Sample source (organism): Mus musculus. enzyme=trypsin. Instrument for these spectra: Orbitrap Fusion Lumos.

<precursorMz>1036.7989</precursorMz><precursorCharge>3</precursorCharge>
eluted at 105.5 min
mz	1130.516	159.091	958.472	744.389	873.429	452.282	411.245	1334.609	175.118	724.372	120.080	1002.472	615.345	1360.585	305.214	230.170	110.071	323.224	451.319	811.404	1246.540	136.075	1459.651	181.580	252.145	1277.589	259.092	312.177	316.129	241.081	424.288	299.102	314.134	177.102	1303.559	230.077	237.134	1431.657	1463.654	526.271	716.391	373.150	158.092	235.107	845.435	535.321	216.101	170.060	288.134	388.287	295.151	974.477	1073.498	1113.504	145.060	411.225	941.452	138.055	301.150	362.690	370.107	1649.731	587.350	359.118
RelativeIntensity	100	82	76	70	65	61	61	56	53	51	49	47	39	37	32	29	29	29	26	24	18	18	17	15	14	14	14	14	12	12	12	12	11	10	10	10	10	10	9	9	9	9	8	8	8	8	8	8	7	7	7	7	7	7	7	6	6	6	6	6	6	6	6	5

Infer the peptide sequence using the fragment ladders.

The neutral mass of the precursor (m/z 1036.7989, 3+) is 3107.375 Da.

y series, C-terminal end first, starting from the mass of water plus a proton (19.018):
y1 175.118: +156.100 = R
y2 312.177: +137.059 = H
y3 411.245: +99.068 = V
y4 526.271: +115.026 = D
y6 724.372: +198.101 = tentatively P + T, order unknown
y7 811.404: +87.032 = S
y8 958.472: +147.068 = F
y9 1073.498: +115.026 = D
y10 1130.516: +57.018 = G
y11 1277.589: +147.073 = F
y12 1334.609: +57.020 = G
y13 1463.654: +129.045 = E
y14 1649.731: +186.077 = W
MH+ minus the last y ion: 1458.65 = residues left unassigned

The b series goes from the N-terminus, and its starting value is a proton (1.007):
b1 452.282: +451.275 = F with the terminal +304.21
b2 615.345: +163.063 = Y
b3 744.389: +129.044 = E
b4 873.429: +129.040 = E
b5 1002.472: +129.043 = E
b7 1246.540: +244.068 = tentatively D + E, order unknown
b8 1303.559: +57.019 = G
b9 1360.585: +57.026 = G
b10 1459.651: +99.066 = V

Together the steps give [+304.2071]-FYEEE<gap 244.068>GGVWEGFGDFS<gap 198.101>DVHR, with each open stretch written as its mass.

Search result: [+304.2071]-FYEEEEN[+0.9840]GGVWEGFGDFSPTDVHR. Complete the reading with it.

244.068 Da is EN[+0.9840], whose residues add up to 244.070.
198.101 Da is PT, whose residues add up to 198.100.
Total: 3107.375 Da calculated, 3107.375 Da from the precursor.

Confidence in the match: 98%
Marked peaks: 175.118 (y1) | 312.177 (y2) | 411.245 (y3) | 526.271 (y4) | 724.372 (y6) | 362.690 (y6 2+) | 811.404 (y7) | 958.472 (y8) | 1073.498 (y9) | 1130.516 (y10) | 1277.589 (y11) | 1334.609 (y12) | 1463.654 (y13) | 1649.731 (y14) | 452.282 (b1) | 615.345 (b2) | 744.389 (b3) | 873.429 (b4) | 1002.472 (b5) | 1246.540 (b7) | 1303.559 (b8) | 1360.585 (b9) | 1459.651 (b10) | 158.092 (y1-NH3) | 295.151 (y2-NH3) | 941.452 (y8-NH3) | 1113.504 (b6-H2O) | 424.288 (a1) | 587.350 (a2) | 716.391 (a3) | 845.435 (a4) | 974.477 (a5) | 1431.657 (a10) | 230.077 (internal N[+0.9840]GG) | 235.107 (internal FS) | 237.134 (internal VH) | 241.081 (internal EE-H2O) | 259.092 (internal EE) | 288.134 (internal WE-CO) | 314.134 (internal PTD) | 316.129 (internal WE) | 359.118 (internal EN[+0.9840]GG) | 373.150 (internal WEG) | 110.071 (immonium H) | 120.080 (immonium F) | 136.075 (immonium Y) | 159.091 (immonium W) | 305.214 (whole tag)